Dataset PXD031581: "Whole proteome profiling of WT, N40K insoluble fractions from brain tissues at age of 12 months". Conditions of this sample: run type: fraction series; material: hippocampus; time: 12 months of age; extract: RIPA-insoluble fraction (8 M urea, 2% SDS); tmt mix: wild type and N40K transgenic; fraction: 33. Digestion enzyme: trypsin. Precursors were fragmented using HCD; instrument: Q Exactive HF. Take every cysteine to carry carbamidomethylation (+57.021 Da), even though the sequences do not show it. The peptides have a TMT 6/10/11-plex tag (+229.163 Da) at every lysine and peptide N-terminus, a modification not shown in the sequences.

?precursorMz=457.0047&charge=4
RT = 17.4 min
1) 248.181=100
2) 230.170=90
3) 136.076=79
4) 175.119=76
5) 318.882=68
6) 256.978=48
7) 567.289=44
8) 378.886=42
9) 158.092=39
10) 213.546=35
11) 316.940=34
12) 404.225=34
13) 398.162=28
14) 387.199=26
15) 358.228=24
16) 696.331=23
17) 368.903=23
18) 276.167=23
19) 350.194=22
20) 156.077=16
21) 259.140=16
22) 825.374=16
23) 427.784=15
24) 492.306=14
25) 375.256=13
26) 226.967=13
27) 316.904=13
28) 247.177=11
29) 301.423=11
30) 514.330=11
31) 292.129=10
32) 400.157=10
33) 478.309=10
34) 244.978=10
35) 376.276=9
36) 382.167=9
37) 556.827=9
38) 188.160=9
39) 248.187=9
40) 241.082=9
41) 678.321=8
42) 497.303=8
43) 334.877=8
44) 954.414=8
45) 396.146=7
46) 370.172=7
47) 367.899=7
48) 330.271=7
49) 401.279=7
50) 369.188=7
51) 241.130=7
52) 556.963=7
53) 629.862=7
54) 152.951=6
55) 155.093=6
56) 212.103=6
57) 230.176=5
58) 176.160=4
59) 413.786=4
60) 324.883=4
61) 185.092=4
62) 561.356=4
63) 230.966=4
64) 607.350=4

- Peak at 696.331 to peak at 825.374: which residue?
  Observed difference: 129.043. Matching residue: glutamate (E). Residue mass: 129.043.

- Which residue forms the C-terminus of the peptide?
  Residue: arginine (R).

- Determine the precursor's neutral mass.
  1823.990 Da, calculated as (m/z − 1.00728) × 4.

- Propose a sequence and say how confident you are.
  1. QRKEEEYQTR (confidence 99%)

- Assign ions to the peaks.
  y1 175.119; y2 276.167; y3 404.225; y4 567.289; y5 696.331; y6 825.374; y7 954.414; b1 358.228; b2 514.330; b6++ 629.862; y1-NH3 158.092; y2-NH3 259.140; y3-NH3 387.199; y5-H2O 678.321; b2-NH3 497.303; b3-NH3++ 427.784; b4-NH3++ 492.306; b5-NH3++ 556.827; imm(Y) 136.076; intact tag 230.170

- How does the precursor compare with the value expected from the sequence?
  Compared with the calculated m/z (457.0047), the error amounts to +0.1 ppm.